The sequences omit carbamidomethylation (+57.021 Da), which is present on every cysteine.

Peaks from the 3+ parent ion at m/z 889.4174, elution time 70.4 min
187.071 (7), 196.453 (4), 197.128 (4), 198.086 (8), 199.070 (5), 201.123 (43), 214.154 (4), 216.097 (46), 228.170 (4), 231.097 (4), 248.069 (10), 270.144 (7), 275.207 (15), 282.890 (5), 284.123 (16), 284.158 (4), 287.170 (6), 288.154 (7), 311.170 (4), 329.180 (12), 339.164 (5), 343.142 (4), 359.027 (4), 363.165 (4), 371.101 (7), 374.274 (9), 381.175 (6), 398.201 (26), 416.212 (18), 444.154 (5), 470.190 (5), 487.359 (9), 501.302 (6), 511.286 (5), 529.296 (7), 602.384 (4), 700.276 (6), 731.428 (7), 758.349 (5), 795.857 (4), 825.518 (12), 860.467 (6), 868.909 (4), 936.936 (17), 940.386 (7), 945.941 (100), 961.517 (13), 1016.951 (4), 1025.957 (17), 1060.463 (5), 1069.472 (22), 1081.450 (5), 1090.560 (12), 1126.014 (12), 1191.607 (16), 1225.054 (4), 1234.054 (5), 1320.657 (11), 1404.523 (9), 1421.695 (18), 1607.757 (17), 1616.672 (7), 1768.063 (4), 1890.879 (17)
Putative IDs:
- SLSQISCPGEGETETETEEDIVKK | 0.99
Chemical formula: C109H180N28O47S; Bonds covered: 19 of 23; Species: Sparus aurata; Neutral mass: 2665.230 Da; Order not fixed by the main ion series: S1-L2, P8-G9, G11-E12
Annotation: int GE at 187.071, int SQ-H2O at 198.086, b2 at 201.123, int SQ at 216.097, int VK at 228.170, int ET at 231.097, int SC at 248.069, b3-H2O at 270.144, y2 at 275.207, int PGE at 284.123, b3 at 288.154, int LSQ-H2O at 311.170, int LSQ at 329.180, y3 at 374.274, b4-H2O at 398.201, b4 at 416.212, int CPGE at 444.154, int PGEGE at 470.190, y4 at 487.359, a5 at 501.302, b5-H2O at 511.286, b5 at 529.296, y5 at 602.384, y6 at 731.428, b7-H2O at 758.349, y7 at 860.467, y15 2+ at 868.909, y17-H2O 2+ at 936.936, y17 2+ at 945.941, y8 at 961.517, y18-H2O 2+ at 1016.951, y18 2+ at 1025.957, y19-H2O 2+ at 1060.463, y19 2+ at 1069.472, y9 at 1090.560, y20 2+ at 1126.014, y10 at 1191.607, y22-NH3 2+ at 1225.054, y11 at 1320.657, y12 at 1421.695, y14 at 1607.757, y17 at 1890.879

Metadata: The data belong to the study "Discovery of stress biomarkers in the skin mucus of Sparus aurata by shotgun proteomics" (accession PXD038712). Organism(s): Sparus aurata. Sample conditions: material: skin mucus; treatment: hypoxia. Digestion was done with trypsin. The measurements were made on Q Exactive.